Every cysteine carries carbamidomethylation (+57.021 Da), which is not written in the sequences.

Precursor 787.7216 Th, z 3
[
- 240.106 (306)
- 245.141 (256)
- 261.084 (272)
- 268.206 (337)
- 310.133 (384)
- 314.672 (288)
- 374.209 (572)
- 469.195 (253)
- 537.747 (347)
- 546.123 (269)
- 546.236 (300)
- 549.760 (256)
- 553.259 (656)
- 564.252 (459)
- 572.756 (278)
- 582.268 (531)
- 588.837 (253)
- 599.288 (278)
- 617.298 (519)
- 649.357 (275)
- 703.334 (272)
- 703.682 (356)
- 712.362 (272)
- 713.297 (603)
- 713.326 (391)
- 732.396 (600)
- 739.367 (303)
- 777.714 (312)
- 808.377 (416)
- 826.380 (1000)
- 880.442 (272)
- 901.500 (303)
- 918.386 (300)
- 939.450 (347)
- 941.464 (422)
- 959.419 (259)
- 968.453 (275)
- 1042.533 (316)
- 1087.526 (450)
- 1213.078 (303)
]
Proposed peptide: EM[Oxidation]LNLLCSNALFIICGFDSK (probable)
Formula: C103H165N25O32S3
Calculated monoisotopic mass: 2360.1215 Da
Share of listed intensity explained: 29%
Backbone bonds with an ion: 5 of 19
Protein: Gastric triacylglycerol lipase (LIPF, P07098)
Protein positions: 249-268
Taxon: Homo sapiens
Observed mass: 2360.143 Da
Assigned peaks: 826.380 y7, 553.259 y5, 713.297 y6, 617.298 b5, 808.377 y7-H2O, 939.450 y8, 599.288 b5-H2O, 712.362 b6-H2O, 959.419 b8-H2O

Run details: Species listed for the study: Homo sapiens and Sus scrofa domesticus. The peptides come from proteins digested with trypsin. The instrument used was Bruker Daltonics timsTOF series.